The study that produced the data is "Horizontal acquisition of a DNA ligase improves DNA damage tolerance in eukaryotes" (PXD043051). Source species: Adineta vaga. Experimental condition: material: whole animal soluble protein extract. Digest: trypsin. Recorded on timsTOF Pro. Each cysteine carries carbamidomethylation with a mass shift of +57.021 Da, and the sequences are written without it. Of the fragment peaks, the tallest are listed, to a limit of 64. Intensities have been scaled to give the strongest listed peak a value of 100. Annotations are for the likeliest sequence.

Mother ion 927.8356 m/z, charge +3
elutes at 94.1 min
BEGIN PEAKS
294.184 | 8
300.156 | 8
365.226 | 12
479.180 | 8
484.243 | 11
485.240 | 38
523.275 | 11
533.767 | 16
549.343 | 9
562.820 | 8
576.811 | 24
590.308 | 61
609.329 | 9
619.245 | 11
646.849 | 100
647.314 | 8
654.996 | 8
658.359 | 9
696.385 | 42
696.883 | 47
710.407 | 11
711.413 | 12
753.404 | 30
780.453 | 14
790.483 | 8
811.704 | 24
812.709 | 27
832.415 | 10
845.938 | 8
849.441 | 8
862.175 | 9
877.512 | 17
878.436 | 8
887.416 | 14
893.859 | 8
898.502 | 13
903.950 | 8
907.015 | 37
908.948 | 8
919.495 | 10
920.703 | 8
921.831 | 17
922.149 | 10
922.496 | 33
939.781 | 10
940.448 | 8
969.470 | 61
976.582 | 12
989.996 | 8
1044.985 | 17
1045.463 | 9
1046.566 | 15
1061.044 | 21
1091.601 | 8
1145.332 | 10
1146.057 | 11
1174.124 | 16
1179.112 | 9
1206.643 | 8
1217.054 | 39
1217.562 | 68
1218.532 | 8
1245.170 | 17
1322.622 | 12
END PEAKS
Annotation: 294.18 [y2+]; 549.34 [y5+]; 790.48 [y7+]; 877.51 [y8+]; 976.58 [y9+]; 1091.60 [y10+]; 907.02 [y17++]; 832.42 [b7+]; 969.47 [b8+]; 485.24 [b8++]; 533.77 [b9++]; 590.31 [b10++]; 646.85 [b11++]; 696.39 [b12++]; 753.40 [b13++]; 845.94 [b15++]; 898.50 [y17-NH3++]; 921.83 [precursor-H2O+++]; 922.15 [precursor-NH3+++]; 696.88 [b12++ M+1]
Proposed peptide: RVDAFGWHPIIVNGQDVSQLLAAFK
Estimated confidence: 99%
Formula: C129H197N35O34; Theoretical neutral mass: 2780.4762 Da; Intensity explained: 47%; Backbone bonds with an ion: 13 of 24; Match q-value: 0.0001; Precursor neutral mass: 2780.485 Da; Residues the ladder does not order: R1-W7, G14-Q15, Q19-L20, L21-A23, F24-K25